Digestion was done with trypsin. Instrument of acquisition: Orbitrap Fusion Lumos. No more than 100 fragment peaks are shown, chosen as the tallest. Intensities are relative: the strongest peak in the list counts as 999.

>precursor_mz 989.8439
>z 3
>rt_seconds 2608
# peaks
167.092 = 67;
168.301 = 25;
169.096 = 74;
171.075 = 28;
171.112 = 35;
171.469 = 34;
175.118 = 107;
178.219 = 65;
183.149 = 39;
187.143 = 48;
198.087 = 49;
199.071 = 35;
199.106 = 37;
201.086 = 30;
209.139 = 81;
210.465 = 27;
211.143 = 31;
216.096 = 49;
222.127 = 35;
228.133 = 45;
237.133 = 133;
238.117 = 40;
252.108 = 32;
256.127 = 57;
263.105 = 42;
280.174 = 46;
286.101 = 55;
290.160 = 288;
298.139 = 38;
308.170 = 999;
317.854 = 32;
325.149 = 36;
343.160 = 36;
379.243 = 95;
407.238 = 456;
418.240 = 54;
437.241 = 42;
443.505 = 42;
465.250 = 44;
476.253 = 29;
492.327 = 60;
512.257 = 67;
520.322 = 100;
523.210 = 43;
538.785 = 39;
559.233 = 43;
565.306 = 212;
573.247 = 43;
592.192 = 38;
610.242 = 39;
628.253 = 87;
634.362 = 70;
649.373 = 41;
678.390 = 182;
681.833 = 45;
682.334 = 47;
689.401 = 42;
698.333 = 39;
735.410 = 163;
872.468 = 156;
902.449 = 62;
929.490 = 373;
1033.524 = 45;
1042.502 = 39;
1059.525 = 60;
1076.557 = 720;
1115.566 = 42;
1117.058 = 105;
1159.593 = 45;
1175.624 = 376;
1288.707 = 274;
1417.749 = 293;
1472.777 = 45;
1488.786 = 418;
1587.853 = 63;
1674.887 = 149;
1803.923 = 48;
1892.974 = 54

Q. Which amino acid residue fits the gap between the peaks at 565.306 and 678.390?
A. The gap is 113.084, which matches leucine or isoleucine (L/I), residue mass 113.084.

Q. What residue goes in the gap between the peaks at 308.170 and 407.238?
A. Measured gap 99.068 versus residue mass 99.068: a match to valine (V).

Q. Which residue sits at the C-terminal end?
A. Arginine (R).

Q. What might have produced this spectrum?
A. {"GIHVINTPASSSESVAELVFGH[Carbamidomethyl]LFSGVR": "90%"}

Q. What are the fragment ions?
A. {"internal-PA": 169.096, "b2": 171.112, "y1": 175.118, "internal-NT-H2O": 198.087, "internal-TP": 199.106, "internal-AE": 201.086, "internal-HV-CO": 209.139, "internal-NT": 216.096, "internal-IN": 228.133, "internal-HV": 237.133, "internal-PAS-H2O": 238.117, "internal-GH[Carbamidomethyl]": 252.108, "internal-PAS": 256.127, "a3": 280.174, "b3-H2O": 290.160, "b3": 308.170, "internal-PASS": 343.160, "a4": 379.243, "b4": 407.238, "y4": 418.240, "y8^2+": 465.250, "a5": 492.327, "internal-FGH[Carbamidomethyl]L": 512.257, "b5": 520.322, "y9^2+": 538.785, "internal-PASSSE": 559.233, "y5": 565.306, "b6": 634.362, "y6": 678.390, "b14-H2O^2+": 681.833, "b14-H2O^2+ 13C": 682.334, "b7": 735.410, "y7": 872.468, "y8": 929.490, "y9-NH3": 1059.525, "y9": 1076.557, "y21^2+": 1117.058, "y10": 1175.624, "y11": 1288.707, "y12": 1417.749, "y13": 1488.786, "y14": 1587.853, "y15": 1674.887, "y16": 1803.923}

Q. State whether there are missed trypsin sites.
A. Count: 0.

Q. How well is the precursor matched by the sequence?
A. m/z calculated: 989.8489. Resulting error: -5.1 ppm.

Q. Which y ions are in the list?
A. y1, y4, y5, y6, y7, y8, y9, y10, y11, y12, y13, y14, y15, y16 and y21.